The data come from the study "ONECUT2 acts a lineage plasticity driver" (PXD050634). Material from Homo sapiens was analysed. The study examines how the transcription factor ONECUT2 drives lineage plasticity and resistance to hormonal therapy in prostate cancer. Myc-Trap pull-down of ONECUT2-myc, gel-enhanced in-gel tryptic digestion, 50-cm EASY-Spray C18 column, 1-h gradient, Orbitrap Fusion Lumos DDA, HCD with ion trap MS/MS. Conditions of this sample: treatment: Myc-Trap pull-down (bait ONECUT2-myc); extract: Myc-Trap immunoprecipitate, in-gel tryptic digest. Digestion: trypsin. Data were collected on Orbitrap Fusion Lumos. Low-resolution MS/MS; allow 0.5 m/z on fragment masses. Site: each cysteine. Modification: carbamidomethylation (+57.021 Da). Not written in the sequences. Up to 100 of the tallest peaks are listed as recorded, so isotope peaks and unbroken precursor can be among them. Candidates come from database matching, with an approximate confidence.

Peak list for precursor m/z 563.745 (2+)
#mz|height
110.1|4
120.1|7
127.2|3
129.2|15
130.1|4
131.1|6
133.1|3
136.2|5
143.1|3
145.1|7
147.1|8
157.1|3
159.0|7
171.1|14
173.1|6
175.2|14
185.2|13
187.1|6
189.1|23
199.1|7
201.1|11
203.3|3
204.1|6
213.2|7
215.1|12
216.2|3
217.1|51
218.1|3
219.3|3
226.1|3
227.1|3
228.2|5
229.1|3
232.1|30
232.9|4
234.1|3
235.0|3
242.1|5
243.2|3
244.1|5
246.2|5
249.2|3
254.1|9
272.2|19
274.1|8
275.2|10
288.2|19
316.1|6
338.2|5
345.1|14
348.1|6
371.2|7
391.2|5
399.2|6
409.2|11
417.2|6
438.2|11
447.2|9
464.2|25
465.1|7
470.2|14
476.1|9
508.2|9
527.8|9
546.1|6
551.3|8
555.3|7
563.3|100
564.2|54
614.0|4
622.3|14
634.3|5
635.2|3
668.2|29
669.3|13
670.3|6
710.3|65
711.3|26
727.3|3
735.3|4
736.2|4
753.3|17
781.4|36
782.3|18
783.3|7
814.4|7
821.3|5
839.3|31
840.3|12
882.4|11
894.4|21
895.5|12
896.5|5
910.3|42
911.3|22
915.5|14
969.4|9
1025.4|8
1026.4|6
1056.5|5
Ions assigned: immonium F 120.1, y1-H2O+ 157.1, y1+ 175.2, a2+ 189.1, b2-H2O+ 199.1, b2+ 217.1, b3+ 288.2, b4-H2O+ 399.2, b4+ 417.2, y3-NH3+ 447.2, y3+ 464.2, y3+ isotope 465.1, y5+ 710.3, y5+ isotope 711.3, y6-H2O+ 821.3, y6+ 839.3, y6+ isotope 840.3, y7+ 910.3, y7+ isotope 911.3, y8+ 1025.4, y8+ isotope 1026.4
Leading candidate: TDAEFVCER
Estimated confidence: 0.99
Could also be: none in contention
Theoretical neutral mass: 1125.4761 Da; Explained intensity: 33%; Bonds covered: 6 of 8; Protein match: Breast cancer type 1 susceptibility protein (BRCA1, P38398); Position in protein: 1691-1699; Protein's organism: Homo sapiens; Observed mass: 1125.475 Da